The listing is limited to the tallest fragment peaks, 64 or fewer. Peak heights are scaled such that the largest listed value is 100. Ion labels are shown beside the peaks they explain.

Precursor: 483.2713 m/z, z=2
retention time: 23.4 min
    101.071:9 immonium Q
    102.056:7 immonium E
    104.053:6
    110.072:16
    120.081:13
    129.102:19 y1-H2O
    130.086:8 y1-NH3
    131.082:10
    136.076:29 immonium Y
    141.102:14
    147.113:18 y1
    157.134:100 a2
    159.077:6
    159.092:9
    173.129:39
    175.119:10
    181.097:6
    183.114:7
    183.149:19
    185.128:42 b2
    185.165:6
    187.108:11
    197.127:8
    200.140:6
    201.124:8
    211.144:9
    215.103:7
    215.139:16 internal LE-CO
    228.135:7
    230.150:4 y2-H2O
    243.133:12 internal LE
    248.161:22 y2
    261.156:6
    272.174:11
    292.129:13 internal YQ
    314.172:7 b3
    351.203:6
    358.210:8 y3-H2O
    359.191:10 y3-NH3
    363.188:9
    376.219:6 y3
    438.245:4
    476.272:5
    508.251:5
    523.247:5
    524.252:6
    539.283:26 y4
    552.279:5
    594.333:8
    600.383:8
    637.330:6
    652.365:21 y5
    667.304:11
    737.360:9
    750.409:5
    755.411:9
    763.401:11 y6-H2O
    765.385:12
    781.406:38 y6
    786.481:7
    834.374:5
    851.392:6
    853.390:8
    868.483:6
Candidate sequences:
1) ALEIYQTK, 0.90
Modifications: none; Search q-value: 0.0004; Protein: Kinesin light chain 1 (KLC1, Q07866); Position in protein: 365-372; Organism: Homo sapiens; Order not fixed by the main ion series: A1-L2

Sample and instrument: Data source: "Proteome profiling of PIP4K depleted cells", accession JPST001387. Sample origin: Homo sapiens. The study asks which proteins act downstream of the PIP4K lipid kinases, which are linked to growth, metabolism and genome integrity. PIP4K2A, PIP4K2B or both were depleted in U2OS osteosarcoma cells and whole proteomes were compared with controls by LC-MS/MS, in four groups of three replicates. Recorded for this sample: strain: U2OS; material: cells. Digestion enzyme: trypsin. Measurements were performed with Q Exactive as the instrument.